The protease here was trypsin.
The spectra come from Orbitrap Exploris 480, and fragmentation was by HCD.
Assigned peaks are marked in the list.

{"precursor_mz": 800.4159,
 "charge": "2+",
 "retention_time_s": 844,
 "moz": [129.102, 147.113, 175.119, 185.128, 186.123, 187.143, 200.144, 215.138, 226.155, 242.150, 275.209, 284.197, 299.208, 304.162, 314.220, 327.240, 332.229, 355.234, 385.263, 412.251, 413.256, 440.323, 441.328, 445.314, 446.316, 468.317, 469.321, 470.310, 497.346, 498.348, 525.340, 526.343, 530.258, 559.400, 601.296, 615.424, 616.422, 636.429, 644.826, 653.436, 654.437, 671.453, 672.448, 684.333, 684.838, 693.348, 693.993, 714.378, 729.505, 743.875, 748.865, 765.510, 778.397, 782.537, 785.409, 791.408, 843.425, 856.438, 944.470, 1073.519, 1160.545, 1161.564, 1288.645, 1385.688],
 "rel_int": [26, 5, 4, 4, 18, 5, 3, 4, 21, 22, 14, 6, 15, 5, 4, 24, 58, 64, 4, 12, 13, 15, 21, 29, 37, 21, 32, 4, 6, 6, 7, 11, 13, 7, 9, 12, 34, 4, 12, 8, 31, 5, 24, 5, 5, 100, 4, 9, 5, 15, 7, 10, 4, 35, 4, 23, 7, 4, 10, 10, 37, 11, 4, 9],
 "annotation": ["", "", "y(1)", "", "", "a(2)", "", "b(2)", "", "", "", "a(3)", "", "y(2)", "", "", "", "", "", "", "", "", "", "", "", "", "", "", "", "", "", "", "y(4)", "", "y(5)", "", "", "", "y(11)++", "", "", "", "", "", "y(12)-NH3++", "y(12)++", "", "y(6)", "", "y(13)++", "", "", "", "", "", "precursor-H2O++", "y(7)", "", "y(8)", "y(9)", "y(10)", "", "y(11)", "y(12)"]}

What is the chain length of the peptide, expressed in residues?
It has 14 residues.

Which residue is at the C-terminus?
Arginine (R)

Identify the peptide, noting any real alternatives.
- ITPKSETELAPEER (confidence 99%)

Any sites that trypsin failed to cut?
Total missed: 1 (after K4).

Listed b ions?
b2.